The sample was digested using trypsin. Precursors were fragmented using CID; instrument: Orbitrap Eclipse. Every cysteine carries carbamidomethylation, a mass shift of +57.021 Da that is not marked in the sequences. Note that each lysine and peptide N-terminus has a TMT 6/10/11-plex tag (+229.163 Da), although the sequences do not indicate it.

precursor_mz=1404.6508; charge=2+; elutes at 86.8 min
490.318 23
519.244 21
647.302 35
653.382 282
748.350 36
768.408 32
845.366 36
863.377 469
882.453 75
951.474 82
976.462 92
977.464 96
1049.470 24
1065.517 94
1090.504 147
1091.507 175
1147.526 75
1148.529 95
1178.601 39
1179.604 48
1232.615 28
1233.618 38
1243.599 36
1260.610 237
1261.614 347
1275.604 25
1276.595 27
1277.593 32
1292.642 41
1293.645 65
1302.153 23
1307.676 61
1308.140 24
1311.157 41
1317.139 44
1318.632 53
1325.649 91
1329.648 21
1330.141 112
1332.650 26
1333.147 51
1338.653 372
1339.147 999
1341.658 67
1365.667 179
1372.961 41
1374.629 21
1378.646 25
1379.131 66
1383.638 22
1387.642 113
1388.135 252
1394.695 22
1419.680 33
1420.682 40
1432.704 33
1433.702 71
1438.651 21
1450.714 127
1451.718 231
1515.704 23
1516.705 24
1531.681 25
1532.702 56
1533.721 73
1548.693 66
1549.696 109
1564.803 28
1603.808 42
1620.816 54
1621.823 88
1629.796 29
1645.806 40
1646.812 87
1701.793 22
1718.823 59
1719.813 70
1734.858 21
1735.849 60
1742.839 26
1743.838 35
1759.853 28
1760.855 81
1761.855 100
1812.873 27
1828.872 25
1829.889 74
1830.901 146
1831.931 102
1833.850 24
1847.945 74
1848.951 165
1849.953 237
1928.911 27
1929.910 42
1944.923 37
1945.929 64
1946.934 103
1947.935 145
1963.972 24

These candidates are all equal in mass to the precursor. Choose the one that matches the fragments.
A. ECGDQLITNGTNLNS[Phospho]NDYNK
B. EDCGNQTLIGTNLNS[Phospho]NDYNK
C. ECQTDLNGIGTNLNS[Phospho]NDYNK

C fits best. Matching the b and y ions to the spectrum gives 12 for A, 12 for B and 16 for C.

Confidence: confident, 99%
Identified fragments:
mz,ion
490.318,y2
519.244,b2
647.302,b3
653.382,y3
748.350,b4
768.408,y4
845.366,b5-H2O
863.377,b5
882.453,y5
951.474,y6-H3PO4
976.462,b6
977.464,b6 13C
1065.517,y7-H3PO4
1090.504,b7
1091.507,b7 13C
1147.526,b8
1148.529,b8 13C
1178.601,y8-H3PO4
1179.604,y8-H3PO4 13C
1232.615,a9
1233.618,a9 13C
1260.610,b9
1261.614,b9 13C
1292.642,y9-H3PO4
1450.714,y11-H3PO4
1515.704,b12-NH3
1516.705,b12-NH3 13C
1548.693,y11
1549.696,y11 13C
1620.816,y13-H3PO4
1621.823,y13-H3PO4 13C
1645.806,b13
1734.858,y14-H3PO4
1759.853,b14
1828.872,b15-H3PO4
1847.945,y15-H3PO4
1928.911,y15-NH3
1929.910,y15-NH3 13C
1945.929,y15
1946.934,y15 13C
1947.935,y15 13C2